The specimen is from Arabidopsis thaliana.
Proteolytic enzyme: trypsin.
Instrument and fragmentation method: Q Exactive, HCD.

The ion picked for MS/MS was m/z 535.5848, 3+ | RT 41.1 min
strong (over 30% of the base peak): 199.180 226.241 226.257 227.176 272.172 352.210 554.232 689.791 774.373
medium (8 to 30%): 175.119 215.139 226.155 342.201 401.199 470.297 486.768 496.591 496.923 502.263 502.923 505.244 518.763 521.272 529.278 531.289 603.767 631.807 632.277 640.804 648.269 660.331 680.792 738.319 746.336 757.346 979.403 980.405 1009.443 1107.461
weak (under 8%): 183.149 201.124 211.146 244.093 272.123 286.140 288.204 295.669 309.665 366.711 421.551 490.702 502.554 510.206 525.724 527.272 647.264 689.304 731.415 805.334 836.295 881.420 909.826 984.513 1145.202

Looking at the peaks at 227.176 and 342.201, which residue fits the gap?
The gap comes to 115.025. The residue that fits is aspartate (D), residue mass 115.027.

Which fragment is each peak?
{"175.119": "y1", "272.172": "y2", "510.206": "y4", "647.264": "y5", "805.334": "y7", "979.403": "y9", "525.724": "y10^2", "1107.461": "y11", "554.232": "y11^2", "603.767": "y12^2", "632.277": "y13^2", "689.791": "y14^2", "746.336": "y15^2", "227.176": "b2", "342.201": "b3", "881.420": "y9-H3PO4", "505.244": "y11-H3PO4^2", "640.804": "y14-H3PO4^2", "680.792": "y14-H2O^2", "199.180": "a2", "502.923": "p-H3PO4^3", "272.123": "internal-DGV", "286.140": "internal-LDG", "980.405": "y9 isotope"}

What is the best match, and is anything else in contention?
1. LLDGVGASSSAHGT(ph)PR | 98%

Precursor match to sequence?
Calculation gives m/z 535.5858, hence an error of -1.9 ppm.

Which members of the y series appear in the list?
y1, y2, y4, y5, y7, y9, y10, y11, y12, y13, y14 and y15.